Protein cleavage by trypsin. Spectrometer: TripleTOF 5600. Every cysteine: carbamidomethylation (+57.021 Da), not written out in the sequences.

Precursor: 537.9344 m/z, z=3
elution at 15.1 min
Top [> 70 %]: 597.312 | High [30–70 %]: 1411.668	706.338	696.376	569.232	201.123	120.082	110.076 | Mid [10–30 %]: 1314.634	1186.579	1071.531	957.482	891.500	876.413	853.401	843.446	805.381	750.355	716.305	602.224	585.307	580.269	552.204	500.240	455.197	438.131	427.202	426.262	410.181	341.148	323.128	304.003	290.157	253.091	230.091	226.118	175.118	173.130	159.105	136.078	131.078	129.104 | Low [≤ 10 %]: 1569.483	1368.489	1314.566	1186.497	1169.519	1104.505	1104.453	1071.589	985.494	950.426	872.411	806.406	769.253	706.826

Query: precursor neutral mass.
1610.781 Da, which is the difference m/z − 1.00728 multiplied by 3.

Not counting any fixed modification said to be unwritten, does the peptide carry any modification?
The answer is no.

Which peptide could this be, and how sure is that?
* ISPQDNNFVGLHDR [very strong]

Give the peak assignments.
{"175.118": "y1", "427.202": "y3", "597.312": "y5", "696.376": "y6", "843.446": "y7", "957.482": "y8", "1071.531": "y9", "1186.579": "y10", "1314.634": "y11", "1411.668": "y12", "706.338": "y12^2", "500.240": "y13^3", "201.123": "b2", "410.181": "y3-NH3", "290.157": "y5-H2O^2", "1169.519": "y10-NH3", "173.130": "a2", "226.118": "PQ internal", "253.091": "HD internal", "569.232": "PQDNN internal", "120.082": "Imm-F"}